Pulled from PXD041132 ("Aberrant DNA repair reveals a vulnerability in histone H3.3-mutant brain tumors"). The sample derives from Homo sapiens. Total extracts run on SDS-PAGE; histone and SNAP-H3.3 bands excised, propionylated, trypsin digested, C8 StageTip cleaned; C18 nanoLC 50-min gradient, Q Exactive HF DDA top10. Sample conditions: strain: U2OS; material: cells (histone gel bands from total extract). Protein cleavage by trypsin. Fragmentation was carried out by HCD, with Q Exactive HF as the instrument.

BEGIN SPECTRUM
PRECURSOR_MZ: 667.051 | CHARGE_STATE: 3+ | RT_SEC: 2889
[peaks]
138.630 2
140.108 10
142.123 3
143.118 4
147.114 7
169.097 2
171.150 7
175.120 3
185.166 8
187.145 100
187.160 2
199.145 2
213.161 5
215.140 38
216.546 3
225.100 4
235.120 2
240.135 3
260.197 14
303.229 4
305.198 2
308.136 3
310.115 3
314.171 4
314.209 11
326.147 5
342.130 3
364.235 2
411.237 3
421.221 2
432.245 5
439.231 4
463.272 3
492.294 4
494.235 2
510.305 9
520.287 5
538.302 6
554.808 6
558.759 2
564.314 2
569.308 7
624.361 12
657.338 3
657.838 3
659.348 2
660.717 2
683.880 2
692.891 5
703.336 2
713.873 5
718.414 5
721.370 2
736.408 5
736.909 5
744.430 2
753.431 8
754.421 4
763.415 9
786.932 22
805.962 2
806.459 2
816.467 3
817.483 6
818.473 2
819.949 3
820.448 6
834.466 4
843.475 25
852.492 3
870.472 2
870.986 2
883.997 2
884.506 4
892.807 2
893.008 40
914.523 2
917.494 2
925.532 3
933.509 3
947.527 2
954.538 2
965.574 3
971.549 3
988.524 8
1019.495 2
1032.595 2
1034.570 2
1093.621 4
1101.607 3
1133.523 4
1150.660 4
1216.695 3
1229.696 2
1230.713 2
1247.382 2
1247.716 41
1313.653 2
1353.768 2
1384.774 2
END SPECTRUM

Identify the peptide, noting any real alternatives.
TIVITSHPGQIVK[Propionyl]HGDIK
Confidence: 90%

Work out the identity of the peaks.
147.114 -> y1, 185.166 -> internal IV-CO, 187.145 -> a2, 213.161 -> internal IV, 215.140 -> b2, 225.100 -> internal SH, 235.120 -> internal HP, 260.197 -> y2, 308.136 -> internal TSH-H2O, 310.115 -> internal HGD, 314.209 -> b3, 326.147 -> internal TSH, 432.245 -> y4, 439.231 -> internal ITSH, 494.235 -> internal K[Propionyl]HGD, 569.308 -> y5, 624.361 -> y11++, 683.880 -> y12-H2O++, 692.891 -> y12++, 736.408 -> y13++, 736.909 -> y13++ iso1, 753.431 -> y6, 786.932 -> y14++, 834.466 -> y15-H2O++, 843.475 -> y15++, 852.492 -> y7, 870.472 -> b16++, 883.997 -> y16-H2O++, 884.506 -> y16-H2O++ iso1, 893.008 -> y16++, 965.574 -> y8, 1034.570 -> b10, 1150.660 -> y10, 1229.696 -> b12-NH3, 1247.716 -> y11, 1384.774 -> y12

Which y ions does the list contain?
y1, y2, y4, y5, y6, y7, y8, y10, y11, y12, y13, y14, y15 and y16.

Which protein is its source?
DnaJ homolog subfamily A member 1 (DNAJA1, P31689), residues 284 to 301.

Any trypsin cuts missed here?
Zero.